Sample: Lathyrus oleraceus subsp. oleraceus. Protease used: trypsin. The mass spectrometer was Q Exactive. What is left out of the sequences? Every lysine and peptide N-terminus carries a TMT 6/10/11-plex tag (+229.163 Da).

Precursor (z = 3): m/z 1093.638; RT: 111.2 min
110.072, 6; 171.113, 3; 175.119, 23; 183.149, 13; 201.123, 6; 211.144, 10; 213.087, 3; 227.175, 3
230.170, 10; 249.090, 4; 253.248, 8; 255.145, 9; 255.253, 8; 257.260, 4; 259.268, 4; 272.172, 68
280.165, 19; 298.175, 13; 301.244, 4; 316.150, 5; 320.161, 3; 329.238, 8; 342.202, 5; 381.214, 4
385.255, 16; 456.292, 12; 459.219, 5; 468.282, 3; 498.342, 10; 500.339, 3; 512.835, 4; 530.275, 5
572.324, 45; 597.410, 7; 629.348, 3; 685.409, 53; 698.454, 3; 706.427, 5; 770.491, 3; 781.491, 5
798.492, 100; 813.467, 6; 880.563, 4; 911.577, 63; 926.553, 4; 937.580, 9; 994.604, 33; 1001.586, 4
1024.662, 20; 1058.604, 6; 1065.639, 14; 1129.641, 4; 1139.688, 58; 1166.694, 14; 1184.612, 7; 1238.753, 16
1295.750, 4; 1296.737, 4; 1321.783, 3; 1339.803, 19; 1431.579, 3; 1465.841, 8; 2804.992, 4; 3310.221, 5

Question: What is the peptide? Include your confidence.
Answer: VQDLLLLDVTPLSLGLETAGGVM[Oxidation]TVLIPR
Conf.: almost certain, 99%

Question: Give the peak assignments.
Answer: 171.113 (int LG), 175.119 (y1), 183.149 (int PL-CO), 201.123 (int VT), 211.144 (int PL), 227.175 (int LL), 230.170 (intact tag), 249.090 (int M[Oxidation]T), 255.145 (y2-NH3), 272.172 (y2), 280.165 (int VTP-H2O), 298.175 (int VTP), 301.244 (a1), 316.150 (int DVT), 329.238 (b1), 342.202 (int DLL), 385.255 (y3), 468.282 (int PLSLG), 498.342 (y4), 572.324 (b3), 597.410 (y5), 685.409 (b4), 698.454 (y6), 781.491 (y7-CH4SO), 798.492 (b5), 880.563 (y8-CH4SO), 911.577 (b6), 926.553 (y8-H2O), 937.580 (y9-CH4SO), 994.604 (y10-CH4SO), 1001.586 (y9), 1024.662 (b7), 1058.604 (y10), 1065.639 (y11-CH4SO), 1129.641 (y11), 1139.688 (b8), 1166.694 (y12-CH4SO), 1238.753 (b9), 1321.783 (b10-H2O), 1339.803 (b10), 1465.841 (y15-CH4SO)

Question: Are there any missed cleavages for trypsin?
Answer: Count: 0.